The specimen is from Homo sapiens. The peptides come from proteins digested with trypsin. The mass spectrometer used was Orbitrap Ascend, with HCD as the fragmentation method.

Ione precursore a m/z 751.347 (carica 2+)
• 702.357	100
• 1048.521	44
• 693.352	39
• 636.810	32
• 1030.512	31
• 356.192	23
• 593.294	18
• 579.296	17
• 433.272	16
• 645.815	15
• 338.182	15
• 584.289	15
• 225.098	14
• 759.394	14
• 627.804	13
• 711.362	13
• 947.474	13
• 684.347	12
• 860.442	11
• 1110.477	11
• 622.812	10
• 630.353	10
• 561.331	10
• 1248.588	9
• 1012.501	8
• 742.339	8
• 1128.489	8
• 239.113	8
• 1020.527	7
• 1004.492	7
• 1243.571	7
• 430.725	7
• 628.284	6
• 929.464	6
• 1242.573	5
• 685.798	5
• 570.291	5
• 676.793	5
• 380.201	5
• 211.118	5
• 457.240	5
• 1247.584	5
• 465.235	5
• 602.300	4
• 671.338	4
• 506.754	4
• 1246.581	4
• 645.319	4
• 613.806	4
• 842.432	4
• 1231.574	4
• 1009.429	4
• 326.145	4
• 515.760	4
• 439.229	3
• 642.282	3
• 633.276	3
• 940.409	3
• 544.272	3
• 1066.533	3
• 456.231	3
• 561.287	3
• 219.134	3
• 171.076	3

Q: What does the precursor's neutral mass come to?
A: 1500.679 Da = 2 × (m/z − 1.00728).

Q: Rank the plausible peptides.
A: [+304.2071]-QQS[+79.9663]ETSTHSI
Confidence: 0.99

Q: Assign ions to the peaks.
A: 211.118 [TH-CO internal], 219.134 [y2], 225.098 [HS internal], 239.113 [TH internal], 326.145 [STH internal], 338.182 [y3-H2O], 356.192 [y3], 433.272 [b1], 439.229 [y4-H2O], 457.240 [y4], 544.272 [y5], 561.331 [b2], 593.294 [b8-H3PO4²⁺], 630.353 [b3-H3PO4], 633.276 [b8-H2O²⁺], 636.810 [b9-H3PO4²⁺], 642.282 [b8²⁺], 645.319 [y6], 676.793 [b9-H2O²⁺], 685.798 [b9²⁺], 702.357 [precursor-H3PO4²⁺], 742.339 [precursor-H2O²⁺], 759.394 [b4-H3PO4], 860.442 [b5-H3PO4], 940.409 [b5-H2O], 947.474 [b6-H3PO4], 1048.521 [b7-H3PO4], 1128.489 [b7-H2O]

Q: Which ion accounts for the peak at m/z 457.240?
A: m/z 457.240: y4, the last 4 residues (THSI), charge 1+.

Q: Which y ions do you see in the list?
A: y2, y3, y4, y5 and y6.

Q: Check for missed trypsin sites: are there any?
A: Zero.

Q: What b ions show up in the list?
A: b1, b2, b8 and b9.